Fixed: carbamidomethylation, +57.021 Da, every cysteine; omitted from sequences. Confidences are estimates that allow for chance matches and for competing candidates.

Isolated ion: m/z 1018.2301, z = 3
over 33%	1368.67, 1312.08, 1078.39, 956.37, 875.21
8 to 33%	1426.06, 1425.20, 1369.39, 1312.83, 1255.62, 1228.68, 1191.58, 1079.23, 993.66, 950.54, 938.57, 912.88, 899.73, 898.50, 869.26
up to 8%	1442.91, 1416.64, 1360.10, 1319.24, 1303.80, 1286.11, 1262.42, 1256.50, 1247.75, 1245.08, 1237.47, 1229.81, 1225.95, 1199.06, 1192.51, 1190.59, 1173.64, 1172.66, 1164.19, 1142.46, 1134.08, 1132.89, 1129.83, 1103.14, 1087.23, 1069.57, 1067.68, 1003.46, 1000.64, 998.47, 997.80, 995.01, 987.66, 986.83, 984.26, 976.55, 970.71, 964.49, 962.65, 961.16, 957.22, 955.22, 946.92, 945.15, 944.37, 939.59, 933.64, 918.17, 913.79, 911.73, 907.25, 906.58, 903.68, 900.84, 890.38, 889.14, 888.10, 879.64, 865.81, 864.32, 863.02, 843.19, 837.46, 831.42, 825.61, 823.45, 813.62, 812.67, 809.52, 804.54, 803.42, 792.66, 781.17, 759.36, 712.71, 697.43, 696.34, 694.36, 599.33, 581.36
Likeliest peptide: IVDGKEAVGFLVTIKNLLEDPEQLLLEG (prob. 90%)
Formula: C139H230N32O44 | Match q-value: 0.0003 | Protein's organism: Bacillus subtilis | Neutral mass: 3051.668 Da
Fragment matches:
696.34 → b7-NH3
875.21 → b24³⁺
898.50 → y8
899.73 → b17²⁺
912.88 → y16²⁺ or b25³⁺
950.54 → b26³⁺
956.37 → b18²⁺
998.47 → b10-H2O
1078.39 → b20²⁺
1142.46 → y10
1191.58 → b22²⁺
1228.68 → b12
1229.81 → b12 M+1
1255.62 → y11
1256.50 → y11 M+1
1312.08 → b24²⁺
1368.67 → y12
1425.20 → b26²⁺

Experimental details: This sample is of Bacillus subtilis subsp. subtilis str. 168 origin. Conditions of this sample: strain: 168 trp+; material: cells (intracellular proteins); extract: Arg-C digest; method: LTQ Orbitrap Elite, CID. The fragments were produced by CID. Expect fragment mass errors of up to 0.5 m/z.